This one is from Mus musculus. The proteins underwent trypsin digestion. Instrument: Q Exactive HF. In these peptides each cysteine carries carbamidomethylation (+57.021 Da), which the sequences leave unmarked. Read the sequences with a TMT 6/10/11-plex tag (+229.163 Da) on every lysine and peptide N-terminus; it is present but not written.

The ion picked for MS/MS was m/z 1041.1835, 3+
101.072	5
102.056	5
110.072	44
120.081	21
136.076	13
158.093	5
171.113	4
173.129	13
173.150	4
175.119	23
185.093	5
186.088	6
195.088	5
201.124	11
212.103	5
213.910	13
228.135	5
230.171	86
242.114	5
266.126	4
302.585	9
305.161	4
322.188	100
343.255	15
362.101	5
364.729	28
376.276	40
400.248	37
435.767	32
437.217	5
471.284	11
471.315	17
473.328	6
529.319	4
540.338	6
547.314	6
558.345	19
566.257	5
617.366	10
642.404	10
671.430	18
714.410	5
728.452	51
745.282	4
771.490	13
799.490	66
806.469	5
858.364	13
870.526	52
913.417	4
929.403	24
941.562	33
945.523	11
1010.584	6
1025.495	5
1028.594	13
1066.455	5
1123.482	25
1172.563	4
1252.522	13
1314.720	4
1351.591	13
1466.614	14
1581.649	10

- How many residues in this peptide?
  The peptide has 27 residues.

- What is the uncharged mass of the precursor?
  From (m/z − 1.00728) × 3 we get 3120.529 Da.

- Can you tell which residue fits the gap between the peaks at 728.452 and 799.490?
  Delta = 71.038; match: alanine (A) (residue mass 71.037).

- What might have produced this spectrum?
  - LQSLGAAASTANLLDDVEGHAYEEDFR - 99%

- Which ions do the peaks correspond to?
    322.188 y2
  230.171 whole tag
  799.490 b6
  870.526 b7
  728.452 b5
  110.072 imm. H
  941.562 b8
  1123.482 y9
  929.403 y7
  175.119 y1
  120.081 imm. F
  558.345 b3
  671.430 b4
  471.315 b2
  343.255 b1
  1466.614 y12
  136.076 imm. Y
  858.364 y6
  1351.591 y11
  1028.594 b9
  1252.522 y10
  771.490 a6
  173.129 internal-SL-CO
  201.124 internal-SL
  1581.649 y13
  186.088 internal-AN
  1010.584 b9-H2O
  540.338 b3-H2O
  101.072 imm. Q
  195.088 internal-GH
  1066.455 y8
  566.257 y4
  437.217 y3
  102.056 imm. E
  228.135 internal-NL
  158.093 y1-NH3
  305.161 y2-NH3
  266.126 internal-GHA
  1314.720 b12
  171.113 internal-LG

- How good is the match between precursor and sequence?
  Calculated m/z 1041.1807 implies an error of +2.7 ppm.

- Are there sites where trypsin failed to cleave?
  None present.